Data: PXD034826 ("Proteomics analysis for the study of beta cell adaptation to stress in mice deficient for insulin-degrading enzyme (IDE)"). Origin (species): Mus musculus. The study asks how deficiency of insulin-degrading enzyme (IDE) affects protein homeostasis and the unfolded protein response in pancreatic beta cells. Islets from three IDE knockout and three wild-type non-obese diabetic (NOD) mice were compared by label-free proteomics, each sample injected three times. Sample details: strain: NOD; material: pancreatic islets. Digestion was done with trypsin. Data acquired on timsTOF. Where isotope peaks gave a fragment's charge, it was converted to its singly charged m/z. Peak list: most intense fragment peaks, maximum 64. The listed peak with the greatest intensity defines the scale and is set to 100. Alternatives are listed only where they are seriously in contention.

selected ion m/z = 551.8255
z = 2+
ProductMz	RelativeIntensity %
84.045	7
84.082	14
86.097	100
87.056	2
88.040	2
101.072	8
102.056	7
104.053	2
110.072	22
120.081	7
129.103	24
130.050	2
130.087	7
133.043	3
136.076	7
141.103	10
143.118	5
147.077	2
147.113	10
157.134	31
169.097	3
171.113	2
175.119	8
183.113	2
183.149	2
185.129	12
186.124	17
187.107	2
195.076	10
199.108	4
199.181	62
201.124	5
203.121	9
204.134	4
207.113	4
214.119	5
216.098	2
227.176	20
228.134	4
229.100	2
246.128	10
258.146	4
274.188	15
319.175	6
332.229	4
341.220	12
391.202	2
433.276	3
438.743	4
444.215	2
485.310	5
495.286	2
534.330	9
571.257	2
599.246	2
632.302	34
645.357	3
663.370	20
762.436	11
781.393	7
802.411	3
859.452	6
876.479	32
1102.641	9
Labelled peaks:
147.113 → y1 +K
332.229 → y2 +K(cam)
433.276 → y3 +T
534.330 → y4 +T
663.370 → y5 +E
762.436 → y6 +V
876.479 → y7 +N
438.743 → y7++
495.286 → y8++ +I
227.176 → b2 +LI
341.220 → b3 +N
129.103 → y1-H2O
130.087 → y1-NH3
645.357 → y5-H2O
859.452 → y7-NH3
199.181 → a2
1102.641 → p
186.124 → NV-CO internal
214.119 → NV internal
228.134 → IN internal
84.045 → imm. E-H2O
84.082 → imm. K-NH3
86.097 → imm. L/I
87.056 → imm. N
102.056 → imm. E
Top hit: LINVETTK(cam)K
Confidence: fair, 70%
Runners-up: LINVETTKK(cam) (speculative, 5%)
Same sequence; the site is what is uncertain.
Observed mass: 1101.636 Da